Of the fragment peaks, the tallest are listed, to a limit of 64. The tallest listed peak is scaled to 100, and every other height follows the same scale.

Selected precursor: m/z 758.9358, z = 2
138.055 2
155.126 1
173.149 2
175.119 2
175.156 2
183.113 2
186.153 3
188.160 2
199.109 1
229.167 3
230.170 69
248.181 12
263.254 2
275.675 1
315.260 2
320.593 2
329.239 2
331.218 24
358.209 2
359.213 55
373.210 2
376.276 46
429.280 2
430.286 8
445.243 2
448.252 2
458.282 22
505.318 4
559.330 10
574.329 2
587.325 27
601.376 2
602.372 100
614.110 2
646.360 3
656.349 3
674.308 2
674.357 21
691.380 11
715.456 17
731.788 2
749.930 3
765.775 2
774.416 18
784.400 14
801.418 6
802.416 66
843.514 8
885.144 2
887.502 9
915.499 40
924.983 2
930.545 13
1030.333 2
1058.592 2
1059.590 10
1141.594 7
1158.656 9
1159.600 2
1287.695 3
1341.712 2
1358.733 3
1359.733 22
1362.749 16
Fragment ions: y3 602.372, tag ion 230.170, b5 802.416, b1 359.213, y1 376.276, b6 915.499, b3 587.325, a1 331.218, b2 458.282, b4 674.357, a5 774.416, y4 715.456, b5-H2O 784.400, y6 930.545, y7 1059.590, a3 559.330, a6 887.502, y8 1158.656, a2 430.286, y5 843.514, b8 1141.594, y2 505.318, precursor-H2O++ 749.930, b4-H2O 656.349, a4 646.360
Likeliest peptide: (tmt)-EVESQLPEK(tmt) (almost certain, 99%)
PTMs: a TMT 6/10/11-plex tag on the N-terminus and a TMT 6/10/11-plex tag on K9
Precursor mass error: +1.3 ppm
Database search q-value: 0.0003
Protein: SWI/SNF-related matrix-associated actin-dependent regulator of chromatin subfamily A member 2 (SMARCA2, P51531)
Organism: Homo sapiens
Residues the ladder does not order: none

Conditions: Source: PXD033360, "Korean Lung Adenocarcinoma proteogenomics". The sample is from Homo sapiens. Sample conditions: material: lung tissue; clinical group: never-smoker lung adenocarcinoma without EGFR or ALK alteration; extract: tryptic peptides, high-pH reversed-phase fraction, global proteome; fraction: 20. The digestion used trypsin. Instrument used: Q Exactive. Fragmentation used: HCD.